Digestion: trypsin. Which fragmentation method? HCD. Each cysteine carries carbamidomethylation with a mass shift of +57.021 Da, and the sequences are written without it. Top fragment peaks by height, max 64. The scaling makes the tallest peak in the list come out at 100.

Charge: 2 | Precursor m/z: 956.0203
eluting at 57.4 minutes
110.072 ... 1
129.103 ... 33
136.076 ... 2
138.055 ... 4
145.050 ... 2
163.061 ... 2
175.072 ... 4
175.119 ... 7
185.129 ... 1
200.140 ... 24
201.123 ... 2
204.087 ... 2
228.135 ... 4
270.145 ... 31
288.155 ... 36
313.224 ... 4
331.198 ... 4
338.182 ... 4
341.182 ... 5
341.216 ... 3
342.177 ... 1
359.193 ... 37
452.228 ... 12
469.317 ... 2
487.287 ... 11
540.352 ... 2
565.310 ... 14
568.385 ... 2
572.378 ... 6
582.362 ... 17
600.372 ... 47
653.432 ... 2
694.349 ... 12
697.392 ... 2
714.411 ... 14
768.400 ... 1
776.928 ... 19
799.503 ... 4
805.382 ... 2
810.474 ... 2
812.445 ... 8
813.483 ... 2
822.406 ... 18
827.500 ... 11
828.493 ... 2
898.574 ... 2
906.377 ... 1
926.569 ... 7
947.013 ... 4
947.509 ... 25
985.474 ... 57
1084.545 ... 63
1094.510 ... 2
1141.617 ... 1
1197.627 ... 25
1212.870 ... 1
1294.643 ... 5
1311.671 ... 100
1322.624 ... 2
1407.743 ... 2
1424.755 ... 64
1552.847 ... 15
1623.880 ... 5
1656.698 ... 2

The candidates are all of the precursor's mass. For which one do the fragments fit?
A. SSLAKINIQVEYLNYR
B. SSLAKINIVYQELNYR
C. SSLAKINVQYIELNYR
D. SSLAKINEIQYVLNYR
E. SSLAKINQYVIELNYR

Choose B, SSLAKINIVYQELNYR. Per candidate, the matched b and y ions number 19 for A, 23 for B, 19 for C, 17 for D and 18 for E.

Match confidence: secure, 99%
Annotation: y1+ 175.119, y2+ 338.182, y3+ 452.228, y4+ 565.310, y5+ 694.349, y6+ 822.406, y7+ 985.474, y8+ 1084.545, y9+ 1197.627, y10+ 1311.671, y11+ 1424.755, y12+ 1552.847, y12++ 776.928, y13+ 1623.880, y13++ 812.445, b2+ 175.072, b3+ 288.155, b4+ 359.193, b5+ 487.287, b6+ 600.372, b7+ 714.411, b8+ 827.500, b9+ 926.569, y6-NH3+ 805.382, y10-NH3+ 1294.643, b3-H2O+ 270.145, b4-H2O+ 341.182, b6-H2O+ 582.362, b7-NH3+ 697.392, b8-NH3+ 810.474, a4+ 331.198, a6+ 572.378, a8+ 799.503, a9+ 898.574, p-H2O++ 947.013, p-NH3++ 947.509, internal LA 185.129, internal AK 200.140, internal SL 201.123, internal IN 228.135, internal LAK 313.224, internal INI 341.216, imm. Y 136.076